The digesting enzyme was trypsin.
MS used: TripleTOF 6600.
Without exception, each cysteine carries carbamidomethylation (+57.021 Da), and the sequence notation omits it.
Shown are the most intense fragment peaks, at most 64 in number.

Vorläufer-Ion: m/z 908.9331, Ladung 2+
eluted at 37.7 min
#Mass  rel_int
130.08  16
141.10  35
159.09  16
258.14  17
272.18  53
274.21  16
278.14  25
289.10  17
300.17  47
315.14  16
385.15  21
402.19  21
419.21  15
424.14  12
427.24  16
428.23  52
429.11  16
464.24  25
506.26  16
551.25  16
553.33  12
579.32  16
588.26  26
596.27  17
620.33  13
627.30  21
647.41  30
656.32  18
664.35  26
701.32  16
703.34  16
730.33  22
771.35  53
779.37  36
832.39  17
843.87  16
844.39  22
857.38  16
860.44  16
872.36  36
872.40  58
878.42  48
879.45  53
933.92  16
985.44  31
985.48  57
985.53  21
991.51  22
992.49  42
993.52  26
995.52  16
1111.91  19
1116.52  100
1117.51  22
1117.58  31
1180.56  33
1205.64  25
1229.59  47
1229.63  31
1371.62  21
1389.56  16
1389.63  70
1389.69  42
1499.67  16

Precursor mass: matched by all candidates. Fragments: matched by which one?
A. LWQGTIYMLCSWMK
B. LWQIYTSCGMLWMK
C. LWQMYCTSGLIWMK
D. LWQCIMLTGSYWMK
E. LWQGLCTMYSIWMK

D: LWQCIMLTGSYWMK. The counts of b and y ions that match are 4 for A, 4 for B, 4 for C, 12 for D and 5 for E.

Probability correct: 99%
Fragment assignments: y_1-NH3 = 130.08, W immonium = 159.09, a_2 = 272.18, int. QC = 289.10, b_2 = 300.17, b_3 = 428.23, y_3 = 464.24, b_4 = 588.26, y_4 = 627.30, y_6 = 771.35, b_6 = 832.39, y_13-NH3^2 = 843.87, y_7 = 872.40, y_8 = 985.48, y_9 = 1116.52, y_10 = 1229.59, y_11-H2O = 1371.62, y_11 = 1389.63, y_12-H2O = 1499.67